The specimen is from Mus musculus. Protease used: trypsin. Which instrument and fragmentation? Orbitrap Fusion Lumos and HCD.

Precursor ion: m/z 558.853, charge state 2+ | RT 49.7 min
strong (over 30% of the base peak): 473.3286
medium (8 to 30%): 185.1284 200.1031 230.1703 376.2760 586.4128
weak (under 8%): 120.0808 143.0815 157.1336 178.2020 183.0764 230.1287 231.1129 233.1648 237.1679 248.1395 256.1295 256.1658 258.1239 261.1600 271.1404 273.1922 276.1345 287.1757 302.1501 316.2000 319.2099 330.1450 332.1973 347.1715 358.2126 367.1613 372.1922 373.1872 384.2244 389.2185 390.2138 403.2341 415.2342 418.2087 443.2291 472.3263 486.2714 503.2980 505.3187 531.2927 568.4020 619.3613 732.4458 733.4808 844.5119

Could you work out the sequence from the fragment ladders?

The precursor's neutral mass is 1115.691 Da, given m/z 558.853 and charge 2+.

Stepping through the y ions from the C-terminus, beginning from water plus a proton (19.018):
y1 376.2760: +357.2582 = K(+229.16)
y2 473.3286: +97.0526 = P
y3 586.4128: +113.0842 = L/I
y4 733.4808: +147.0680 = F
The last y ion falls 383.22 short of MH+, which corresponds to a gap that this step does not resolve

The b series goes from the N-terminus, and its starting value is a proton (1.007):
b2 185.1284: +184.1211 = a gap that could be A + L/I
b3 256.1658: +71.0374 = A
b4 384.2244: +128.0586 = Q
b5 531.2927: +147.0683 = F
Subtracting water and the last b ion from MH+: 567.40 = a gap that this step does not resolve

So far the sequence reads <gap 184.1211>AQFLPK[+229.1629], with masses in place of the unread parts. I and L are not distinguished.

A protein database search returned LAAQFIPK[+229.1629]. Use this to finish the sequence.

Gap 184.1211 -> LA (184.121)
Whole peptide: calculated 1115.691 Da, measured 1115.691.

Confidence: 99%
Annotated peaks: immonium F (120.08), internal-AA (143.08), a2 (157.13), b2 (185.13), internal-AQ (200.10), intact tag (230.17), internal-FI-CO (233.16), internal-QF-CO (248.14), b3 (256.17), internal-FI (261.16), internal-AAQ (271.14), internal-QF (276.13), internal-AQF (347.17), internal-FIP (358.21), y1 (376.28), b4 (384.22), internal-QFI (389.22), internal-AAQF (418.21), y2 (473.33), internal-QFIP (486.27), a5 (503.30), b5 (531.29), y3-H2O (568.40), y3 (586.41), y4 (733.48), y5-NH3 (844.51)